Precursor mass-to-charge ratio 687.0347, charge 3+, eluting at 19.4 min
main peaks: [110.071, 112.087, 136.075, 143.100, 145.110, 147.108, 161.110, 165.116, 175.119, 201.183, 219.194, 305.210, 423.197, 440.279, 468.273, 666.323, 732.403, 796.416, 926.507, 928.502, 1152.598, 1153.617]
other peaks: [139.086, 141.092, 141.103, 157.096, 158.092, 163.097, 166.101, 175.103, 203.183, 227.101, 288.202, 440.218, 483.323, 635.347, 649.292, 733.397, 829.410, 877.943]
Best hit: [+304.2054]-YPGERPEPPPPSYLR
Match confidence: near certain
Formula: C88[13C]7H143N24[15N]O26; Calculated monoisotopic mass: 2058.0841 Da; Precursor mass error: -0.9 ppm; Matched intensity: 60%; From protein: RNA binding motif protein 4.3 (A0A3Q1EDI1); Position in protein: 172-186; Observed mass: 2058.082 Da
Fragment annotation: y1 (175.119), y2 (288.202), y5 (635.347), y6 (732.403), y8 (926.507), y10 (1152.598), y14++ (796.416), b1 (468.273), y1-NH3 (158.092), b13-NH3++ (877.943), a1 (440.279), internal PE (227.101), internal PGERPE (666.323), immonium R-NH3 (112.087), immonium Y (136.075), intact tag (305.210)

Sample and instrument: Sample: Acanthochromis polyacanthus. The sample: material: whole brain; time: juvenile, 5 weeks old; extract: protein, tryptic peptides, SCX fractionated; mixed channels: control and elevated CO2 (short-term, long-term, inter-generational) for sensitive and tolerant parental phenotypes. Protease: trypsin. Analysis was carried out on Q Exactive HF.